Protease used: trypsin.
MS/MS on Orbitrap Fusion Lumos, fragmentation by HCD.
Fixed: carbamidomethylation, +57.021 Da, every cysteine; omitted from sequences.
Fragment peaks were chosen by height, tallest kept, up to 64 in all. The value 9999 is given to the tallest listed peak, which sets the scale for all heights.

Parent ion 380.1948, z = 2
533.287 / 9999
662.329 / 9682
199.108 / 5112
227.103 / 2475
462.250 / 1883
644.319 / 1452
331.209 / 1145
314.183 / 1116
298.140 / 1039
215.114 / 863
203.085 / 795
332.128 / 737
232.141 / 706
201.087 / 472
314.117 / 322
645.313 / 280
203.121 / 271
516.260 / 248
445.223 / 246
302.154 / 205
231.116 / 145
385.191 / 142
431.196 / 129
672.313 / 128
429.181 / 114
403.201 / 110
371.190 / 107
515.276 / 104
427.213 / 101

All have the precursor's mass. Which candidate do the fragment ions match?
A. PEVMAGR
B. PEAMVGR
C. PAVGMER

B, sequence PEAMVGR. b and y ions with a match: 4 for A, 8 for B and 1 for C.

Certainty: 99%
Fragment annotation: a2 (199.108), int(EA) (201.087), int(AM) (203.085), int(MV-CO) (203.121), y2-NH3 (215.114), b2 (227.103), int(MV) (231.116), y2 (232.141), b3 (298.140), int(AMV) (302.154), int(EAM-H2O) (314.117), y3-NH3 (314.183), y3 (331.209), int(EAM) (332.128), precursor-H2O^2 (371.190), b4 (429.181), int(EAMV) (431.196), y4-NH3 (445.223), y4 (462.250), y5-NH3 (516.260), y5 (533.287), y6-H2O (644.319), y6 (662.329)